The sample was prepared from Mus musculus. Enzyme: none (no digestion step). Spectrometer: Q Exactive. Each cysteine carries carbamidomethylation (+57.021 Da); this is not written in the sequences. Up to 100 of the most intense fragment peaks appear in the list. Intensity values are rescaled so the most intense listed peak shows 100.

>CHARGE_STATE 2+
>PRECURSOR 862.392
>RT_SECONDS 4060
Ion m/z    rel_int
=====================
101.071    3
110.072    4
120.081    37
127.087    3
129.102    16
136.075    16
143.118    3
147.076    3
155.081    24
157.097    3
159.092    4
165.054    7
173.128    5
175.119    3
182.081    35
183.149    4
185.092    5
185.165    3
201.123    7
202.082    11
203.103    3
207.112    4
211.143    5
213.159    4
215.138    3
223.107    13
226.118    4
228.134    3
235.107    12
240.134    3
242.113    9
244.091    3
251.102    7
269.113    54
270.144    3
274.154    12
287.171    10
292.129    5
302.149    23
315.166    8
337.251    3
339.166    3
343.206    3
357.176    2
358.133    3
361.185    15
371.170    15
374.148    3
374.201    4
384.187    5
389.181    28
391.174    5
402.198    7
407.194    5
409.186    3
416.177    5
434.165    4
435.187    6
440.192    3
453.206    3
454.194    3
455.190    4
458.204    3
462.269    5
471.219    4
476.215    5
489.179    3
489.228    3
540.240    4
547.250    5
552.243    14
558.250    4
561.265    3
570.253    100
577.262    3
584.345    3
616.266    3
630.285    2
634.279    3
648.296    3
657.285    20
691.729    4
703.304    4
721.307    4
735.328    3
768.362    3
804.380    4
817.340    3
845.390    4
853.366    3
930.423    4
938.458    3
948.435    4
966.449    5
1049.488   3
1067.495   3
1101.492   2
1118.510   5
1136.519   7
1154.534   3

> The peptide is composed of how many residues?
Residue count: 18.

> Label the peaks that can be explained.
182.081,y1 +Y
269.113,y2 +S
416.177,y3 +F
570.253,y5 +PG
657.285,y6 +S
202.082,b3 +SGG
315.166,b4 +L
402.198,b5 +S
489.228,b6 +S
853.366,b10
966.449,b11 +L
1067.495,b12 +T
1154.534,b13 +S
251.102,y2-H2O
455.190,y4-H2O
552.243,y5-H2O
384.187,b5-H2O
471.219,b6-H2O
558.250,b7-H2O
721.307,b8-H2O
948.435,b11-H2O
1049.488,b12-H2O
1136.519,b13-H2O
287.171,a4
374.201,a5
938.458,a11
127.087,int PG-CO
155.081,int PG
157.097,int SP-CO
173.128,int LS-CO
185.092,int SP
201.123,int LS
207.112,int FS-CO
215.138,int LT
228.134,int GGL
235.107,int FS
242.113,int SPG
292.129,int GFS
302.149,int PGF
389.181,int SPGF
120.081,imm F
136.075,imm Y

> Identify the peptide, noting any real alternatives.
SGGLSSSYGGLTSPGFSY
Estimated confidence: confident, 99%

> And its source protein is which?
Keratin, type II cytoskeletal 8 (Krt8, P11679), residues 426 to 443.